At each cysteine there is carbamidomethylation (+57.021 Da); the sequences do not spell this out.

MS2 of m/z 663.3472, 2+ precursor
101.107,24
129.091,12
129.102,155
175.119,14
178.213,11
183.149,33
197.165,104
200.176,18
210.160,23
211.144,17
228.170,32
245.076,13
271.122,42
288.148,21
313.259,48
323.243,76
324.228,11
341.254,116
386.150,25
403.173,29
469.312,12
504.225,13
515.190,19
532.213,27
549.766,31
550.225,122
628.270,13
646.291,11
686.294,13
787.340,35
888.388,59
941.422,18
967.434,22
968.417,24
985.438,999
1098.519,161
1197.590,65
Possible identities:
#1 KVIPTTCTYSR (99%)
Modifications: only the fixed ones | Calculated monoisotopic mass: 1324.6809 Da | Explained intensity: 72% | Residues whose order the peaks leave open: C7-S10
Assignments:
y1+ 175.12
y5+ 686.29
y6+ 787.34
y7+ 888.39
y8+ 985.44
y9+ 1098.52
y9++ 549.77
y10+ 1197.59
b2+ 228.17
b3+ 341.25
y8-H2O+ 967.43
y8-NH3+ 968.42
b2-H2O+ 210.16
b2-NH3+ 211.14
b3-H2O+ 323.24
b3-NH3+ 324.23
a1+ 101.11
a2+ 200.18
a3+ 313.26

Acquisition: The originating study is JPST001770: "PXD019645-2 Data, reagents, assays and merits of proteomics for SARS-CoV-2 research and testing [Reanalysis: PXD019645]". The peptides result from digestion with trypsin. Spectrometer: Orbitrap Fusion Lumos.